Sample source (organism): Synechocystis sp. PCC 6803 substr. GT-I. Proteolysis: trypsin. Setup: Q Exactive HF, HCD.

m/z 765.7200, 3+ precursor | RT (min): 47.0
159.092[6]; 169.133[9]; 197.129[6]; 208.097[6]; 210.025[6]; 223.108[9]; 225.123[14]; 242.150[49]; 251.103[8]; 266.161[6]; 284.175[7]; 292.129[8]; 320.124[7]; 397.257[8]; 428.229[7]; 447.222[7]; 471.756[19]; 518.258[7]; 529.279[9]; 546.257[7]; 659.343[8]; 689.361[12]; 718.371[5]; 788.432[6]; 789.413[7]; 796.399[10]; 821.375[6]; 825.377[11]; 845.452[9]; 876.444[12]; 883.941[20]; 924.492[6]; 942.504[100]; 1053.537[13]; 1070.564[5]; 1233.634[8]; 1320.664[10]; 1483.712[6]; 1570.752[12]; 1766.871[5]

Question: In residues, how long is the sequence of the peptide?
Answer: Length: 19 residues.

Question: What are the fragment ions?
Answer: 284.175: y2 | 397.257: y3 | 689.361: y5 | 788.432: y6 | 845.452: y7 | 942.504: y8 | 471.756: y8²⁺ | 1070.564: y9 | 1233.634: y10 | 1320.664: y11 | 1483.712: y12 | 1570.752: y13 | 1766.871: y15 | 883.941: y15²⁺ | 242.150: b2 | 428.229: b3 | 529.279: b4 | 266.161: y2-H2O | 924.492: y8-H2O | 1053.537: y9-NH3 | 225.123: b2-NH3 | 169.133: internal PV-CO | 197.129: internal PV | 223.108: internal SY-CO | 251.103: internal SY | 292.129: internal YQ | 447.222: internal PVSY | 546.257: internal PGVYE | 659.343: internal PGVYEI | 159.092: Imm-W

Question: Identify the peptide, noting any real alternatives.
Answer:
1. LQWTPVSYSYQPGVYEIHK (prob. 0.99)

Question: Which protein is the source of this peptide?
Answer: Putative OxPP cycle protein OpcA (opcA, P73720), residues 343 to 361.

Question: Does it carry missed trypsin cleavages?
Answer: It has none.

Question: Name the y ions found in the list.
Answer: y2, y3, y5, y6, y7, y8, y9, y10, y11, y12, y13 and y15.